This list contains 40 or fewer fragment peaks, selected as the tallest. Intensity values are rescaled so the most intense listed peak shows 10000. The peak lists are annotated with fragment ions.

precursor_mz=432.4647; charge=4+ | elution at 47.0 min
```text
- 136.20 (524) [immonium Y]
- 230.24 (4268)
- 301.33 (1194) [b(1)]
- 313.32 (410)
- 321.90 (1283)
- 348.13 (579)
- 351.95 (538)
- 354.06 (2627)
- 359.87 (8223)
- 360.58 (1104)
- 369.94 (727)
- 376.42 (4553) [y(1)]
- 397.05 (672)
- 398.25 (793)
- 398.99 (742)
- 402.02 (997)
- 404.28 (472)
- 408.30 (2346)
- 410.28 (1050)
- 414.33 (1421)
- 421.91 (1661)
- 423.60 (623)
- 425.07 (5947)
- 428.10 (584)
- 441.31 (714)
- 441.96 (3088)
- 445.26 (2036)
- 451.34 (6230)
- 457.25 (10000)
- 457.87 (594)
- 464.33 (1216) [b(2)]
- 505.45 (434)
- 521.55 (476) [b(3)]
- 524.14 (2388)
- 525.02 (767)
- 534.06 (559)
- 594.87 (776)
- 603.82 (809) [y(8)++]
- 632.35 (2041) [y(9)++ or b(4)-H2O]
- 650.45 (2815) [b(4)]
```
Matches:
- [+229.1629]-AYGENIGYSEK[+229.1629], carrying a calcium ion in place of two protons (+37.947 Da) at an undetermined site: probable, 90%
Neutral mass: 1725.830 Da

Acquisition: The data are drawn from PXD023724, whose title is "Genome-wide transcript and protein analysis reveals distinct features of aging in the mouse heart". The sample was obtained from Mus musculus. Conditions of this sample: strain: Diversity Outbred; material: heart; mixed in run: 10 mice of ages 6, 12 and 18 months, both sexes. Digest: trypsin. Tandem mass spectra were obtained on Orbitrap Fusion by means of CID fragmentation. The fragment scans are low resolution (about ±0.5 m/z).